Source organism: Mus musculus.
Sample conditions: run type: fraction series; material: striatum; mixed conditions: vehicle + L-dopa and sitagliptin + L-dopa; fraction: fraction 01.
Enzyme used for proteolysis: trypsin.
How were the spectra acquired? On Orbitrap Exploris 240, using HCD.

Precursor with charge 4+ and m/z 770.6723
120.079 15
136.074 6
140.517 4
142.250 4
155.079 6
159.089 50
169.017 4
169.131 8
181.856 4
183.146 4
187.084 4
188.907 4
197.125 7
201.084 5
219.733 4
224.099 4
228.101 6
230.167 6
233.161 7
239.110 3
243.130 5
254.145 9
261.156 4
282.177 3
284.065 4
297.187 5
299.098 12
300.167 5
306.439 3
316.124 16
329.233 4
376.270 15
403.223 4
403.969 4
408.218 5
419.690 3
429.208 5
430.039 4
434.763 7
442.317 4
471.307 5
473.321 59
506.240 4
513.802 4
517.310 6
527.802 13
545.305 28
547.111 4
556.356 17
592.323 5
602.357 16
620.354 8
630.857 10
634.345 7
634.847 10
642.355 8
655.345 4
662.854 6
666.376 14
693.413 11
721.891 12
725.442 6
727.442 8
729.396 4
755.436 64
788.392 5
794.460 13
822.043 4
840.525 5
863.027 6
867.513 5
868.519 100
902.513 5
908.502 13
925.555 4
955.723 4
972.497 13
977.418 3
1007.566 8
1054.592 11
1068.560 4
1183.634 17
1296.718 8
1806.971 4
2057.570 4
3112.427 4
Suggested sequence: [+229.1629]-VSEPLLWELFLQAGPVVNTHM[+15.9949]PK[+229.1629] [0.99]
Modified residues: a TMT 6/10/11-plex tag on the N-terminus, oxidation on M21 and a TMT 6/10/11-plex tag on K23
Mass error: -12.4 ppm
Cleavages seen: 14 of 22
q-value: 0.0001
Species: Mus musculus
Neutral mass: 3078.660 Da
Order taken from the database: S2-E3, F10-A13, P15-V17, N18-H20
Identified fragments:
120.079 imm F
155.079 internal GP
159.089 imm W
169.131 internal PV-CO
197.125 internal PV
230.167 intact tag
233.161 internal LF-CO
239.110 internal TH
243.130 internal EL
254.145 internal GPV
261.156 internal LF
300.167 internal LW
316.124 internal WE
329.233 b1
376.270 y1
429.208 internal LWE
473.321 y2
517.310 a3
545.305 b3
556.356 y3-CH4SO
620.354 y3
630.857 y10-CH4SO++
634.345 y9++
634.847 y9++ 13C
642.355 b4
662.854 y10++
693.413 y4-CH4SO
727.442 a5
755.436 b5
794.460 y5-CH4SO
840.525 a6
868.519 b6
908.502 y6-CH4SO
972.497 y6
1007.566 y7-CH4SO
1054.592 b7
1183.634 b8
1296.718 b9